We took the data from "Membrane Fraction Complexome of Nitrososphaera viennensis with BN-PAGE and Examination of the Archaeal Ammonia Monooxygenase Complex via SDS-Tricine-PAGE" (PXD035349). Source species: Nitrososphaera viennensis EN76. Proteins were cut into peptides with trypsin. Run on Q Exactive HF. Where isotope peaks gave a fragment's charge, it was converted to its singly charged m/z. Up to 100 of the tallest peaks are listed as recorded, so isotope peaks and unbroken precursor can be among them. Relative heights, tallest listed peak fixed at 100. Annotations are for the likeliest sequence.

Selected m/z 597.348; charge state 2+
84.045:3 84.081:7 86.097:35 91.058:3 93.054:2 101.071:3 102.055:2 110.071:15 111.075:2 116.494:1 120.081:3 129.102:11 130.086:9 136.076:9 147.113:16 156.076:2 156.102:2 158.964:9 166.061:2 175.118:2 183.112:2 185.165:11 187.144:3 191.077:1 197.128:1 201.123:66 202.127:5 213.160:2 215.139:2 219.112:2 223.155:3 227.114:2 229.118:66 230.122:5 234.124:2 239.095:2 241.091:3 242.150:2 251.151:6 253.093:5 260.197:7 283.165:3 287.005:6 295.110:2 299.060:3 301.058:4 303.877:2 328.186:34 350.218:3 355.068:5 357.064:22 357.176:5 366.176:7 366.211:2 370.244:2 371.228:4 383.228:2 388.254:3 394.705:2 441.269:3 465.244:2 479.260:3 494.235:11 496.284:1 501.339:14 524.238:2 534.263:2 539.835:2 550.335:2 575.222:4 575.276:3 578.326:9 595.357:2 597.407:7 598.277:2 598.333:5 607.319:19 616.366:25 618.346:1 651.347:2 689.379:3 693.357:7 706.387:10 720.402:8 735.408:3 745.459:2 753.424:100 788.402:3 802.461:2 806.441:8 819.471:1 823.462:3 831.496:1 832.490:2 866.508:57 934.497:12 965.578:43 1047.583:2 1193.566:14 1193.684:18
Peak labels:
84.045 imm(Q-NH3)
84.081 imm(K-NH3)
86.097 imm(L/I)
101.071 imm(Q)
110.071 imm(H)
111.075 imm(H) 13C
129.102 y1-H2O
130.086 y1-NH3
147.113 y1
185.165 internal IV-CO
201.123 a2
202.127 a2 13C
213.160 internal IV
223.155 internal IH-CO
229.118 b2
230.122 b2 13C
242.150 internal LQ
251.151 internal IH
253.093 internal HD
260.197 y2
328.186 b3
350.218 internal VIH
357.176 internal DLQ
366.176 internal IHD
370.244 y3-H2O
371.228 y3-NH3
388.254 y3
441.269 b4
465.244 internal VIHD
479.260 internal IHDL
494.235 internal HDLQ
501.339 y4
539.835 y9++
550.335 a5
578.326 b5
616.366 y5
693.357 b6
735.408 y6-H2O
753.424 y6
806.441 b7
866.508 y7
934.497 b8
965.578 y8
1047.583 b9
1193.684 p
Match: DIVIHDLQIK (99%)
Modifications: none | Elemental formula: C54H92N14O16 | Calculated monoisotopic mass: 1192.6816 Da | Matched intensity: 76% | Backbone bonds with an ion: 9 of 9 | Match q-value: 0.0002 | Order not shown by the fragments: none